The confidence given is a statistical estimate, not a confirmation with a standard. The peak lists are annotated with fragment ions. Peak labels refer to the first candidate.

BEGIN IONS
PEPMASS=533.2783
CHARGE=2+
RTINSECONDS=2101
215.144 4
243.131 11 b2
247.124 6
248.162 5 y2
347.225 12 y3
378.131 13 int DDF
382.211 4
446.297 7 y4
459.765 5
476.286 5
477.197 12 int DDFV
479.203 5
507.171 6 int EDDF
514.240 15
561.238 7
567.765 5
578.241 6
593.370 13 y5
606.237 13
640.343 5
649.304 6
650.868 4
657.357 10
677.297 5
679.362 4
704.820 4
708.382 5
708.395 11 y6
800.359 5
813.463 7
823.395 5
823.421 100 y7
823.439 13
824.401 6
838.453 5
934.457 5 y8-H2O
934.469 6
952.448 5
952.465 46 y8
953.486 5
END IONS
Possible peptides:
1. LEDDFVVTK (near certain, 99%)
Modified residues: none; Molecular formula: C48H76N10O17; Calculated monoisotopic mass: 1064.5390 Da; Mass error: +2.9 ppm; Matched intensity: 58%; Cleavages seen: 7 of 8; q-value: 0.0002; Protein: Xaa-Pro dipeptidase (NEF87_002979, A0ABY6HW64); Protein's organism: Candidatus Lokiarchaeum; Residues the ladder does not order: T8-K9

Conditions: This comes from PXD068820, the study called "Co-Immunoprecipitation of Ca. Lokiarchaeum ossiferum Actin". The biological material was derived from Candidatus Lokiarchaeum ossiferum. Sample conditions: material: formaldehyde-crosslinked cell lysate; treatment: IgG beads (control); extract: immunoprecipitation, on-bead digest. Enzymatic digestion was performed using trypsin. The experiment used timsTOF HT as its mass spectrometer.